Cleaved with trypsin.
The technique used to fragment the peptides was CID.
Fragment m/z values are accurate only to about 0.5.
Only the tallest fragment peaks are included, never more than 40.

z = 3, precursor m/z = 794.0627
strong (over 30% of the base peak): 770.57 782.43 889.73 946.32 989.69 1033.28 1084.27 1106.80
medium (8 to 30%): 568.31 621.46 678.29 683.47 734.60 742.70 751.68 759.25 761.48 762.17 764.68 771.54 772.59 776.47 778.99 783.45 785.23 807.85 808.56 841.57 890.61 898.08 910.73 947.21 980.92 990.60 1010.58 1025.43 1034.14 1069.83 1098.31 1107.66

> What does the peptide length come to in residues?
Residues: 20.

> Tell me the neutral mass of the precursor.
It comes to 2379.166 Da, via (m/z − 1.00728) × 3.

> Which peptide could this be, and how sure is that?
APFSSIYFLLTDDNISHFHR
Estimated probability: 0.99
Other contenders: none close

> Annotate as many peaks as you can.
- y5, 683.47
- y8, 1025.43
- y10++, 621.46
- y12++, 734.60
- y13++, 807.85
- y14++, 889.73
- y15++, 946.32
- y16++, 989.69
- y17++, 1033.28
- y18++, 1106.80
- y19+++, 770.57
- b12++ or y11++, 678.29

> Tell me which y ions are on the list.
y5, y8, y10, y12, y13, y14, y15, y16, y17, y18 and y19.